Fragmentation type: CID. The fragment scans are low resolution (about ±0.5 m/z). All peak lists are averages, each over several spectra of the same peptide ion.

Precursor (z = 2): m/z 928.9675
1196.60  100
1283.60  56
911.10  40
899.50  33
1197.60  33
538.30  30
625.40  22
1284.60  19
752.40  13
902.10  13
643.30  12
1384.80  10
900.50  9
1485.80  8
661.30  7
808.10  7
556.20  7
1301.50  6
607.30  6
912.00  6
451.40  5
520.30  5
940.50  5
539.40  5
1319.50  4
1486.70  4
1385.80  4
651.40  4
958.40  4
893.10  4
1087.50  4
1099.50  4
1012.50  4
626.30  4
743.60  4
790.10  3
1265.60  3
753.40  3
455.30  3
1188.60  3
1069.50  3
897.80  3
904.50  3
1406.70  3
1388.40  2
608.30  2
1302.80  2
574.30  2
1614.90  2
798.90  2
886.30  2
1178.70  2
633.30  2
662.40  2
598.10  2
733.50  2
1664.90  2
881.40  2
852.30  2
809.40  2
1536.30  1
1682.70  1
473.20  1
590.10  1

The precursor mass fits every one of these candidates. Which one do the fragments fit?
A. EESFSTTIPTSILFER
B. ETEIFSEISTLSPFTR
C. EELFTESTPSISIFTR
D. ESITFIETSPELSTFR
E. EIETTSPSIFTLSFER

EIETTSPSIFTLSFER, candidate E.

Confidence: almost certain
Ion assignments: y3 451.40 | y4 538.30 | y5 651.40 | y6 752.40 | y7 899.50 | y8 1012.50 | y9 1099.50 | y10 1196.60 | y11 1283.60 | y12 1384.80 | y13 1485.80 | y13(2+) 743.60 | y14 1614.90 | y14(2+) 808.10 | b4 473.20 | b5 574.30 | b6 661.30 | b9 958.40 | b13 1406.70 | y4-H2O 520.30 | y11-H2O 1265.60 | b4-H2O 455.30 | b5-H2O 556.20 | b6-H2O 643.30 | b9-H2O 940.50 | b10-H2O 1087.50 | b11-H2O 1188.60 | b15-H2O 1664.90 | y4 M+1 539.40 | b6 M+1 662.40 | y6 M+1 753.40 | y7 M+1 900.50 | y10 M+1 1197.60 | y11 M+1 1284.60 | y12 M+1 1385.80 | y13 M+1 1486.70